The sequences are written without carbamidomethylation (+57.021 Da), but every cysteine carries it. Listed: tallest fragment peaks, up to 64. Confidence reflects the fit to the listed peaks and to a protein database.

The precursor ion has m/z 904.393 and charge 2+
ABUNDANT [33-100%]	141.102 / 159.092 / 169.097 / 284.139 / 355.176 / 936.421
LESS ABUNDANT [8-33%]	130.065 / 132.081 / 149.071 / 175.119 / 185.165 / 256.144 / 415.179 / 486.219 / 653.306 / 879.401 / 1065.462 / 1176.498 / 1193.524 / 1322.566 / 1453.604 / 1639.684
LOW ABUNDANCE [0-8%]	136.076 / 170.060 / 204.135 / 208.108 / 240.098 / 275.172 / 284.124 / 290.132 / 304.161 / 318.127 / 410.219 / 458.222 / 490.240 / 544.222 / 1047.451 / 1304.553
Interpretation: APWMEQEGPEYWER
Estimated confidence: very strong, 99%
Modified residues: none | Calculated mass: 1806.7672 Da | Matched intensity: 89% | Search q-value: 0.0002 | Residues whose order the peaks leave open: A1-P2, P9-E10
Fragment annotation: {"imm. W": 159.092, "y7": 936.421, "a2": 141.102, "PW internal": 284.139, "b2": 169.097, "b3": 355.176, "y1": 175.119, "y10": 1322.566, "PW-CO internal": 256.144, "y11": 1453.604, "y12": 1639.684, "y9": 1193.524, "y8": 1065.462, "y4": 653.306, "y6": 879.401, "PWM internal": 415.179, "y9-NH3": 1176.498, "b4": 486.219, "y3": 490.240, "PWME internal": 544.222, "y2": 304.161, "y8-H2O": 1047.451, "imm. Y": 136.076, "y10-H2O": 1304.553, "WM-CO internal": 290.132, "EGP internal": 284.124, "a4": 458.222, "WM internal": 318.127}

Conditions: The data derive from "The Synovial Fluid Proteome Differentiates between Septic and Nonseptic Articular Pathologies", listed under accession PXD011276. The sample originates from Equus caballus. Sample details: material: synovial fluid; health: osteochondrosis; extract: ProteoMiner low-abundance protein enrichment, on-bead tryptic digest. For digestion, trypsin was used. Instrument: Q Exactive.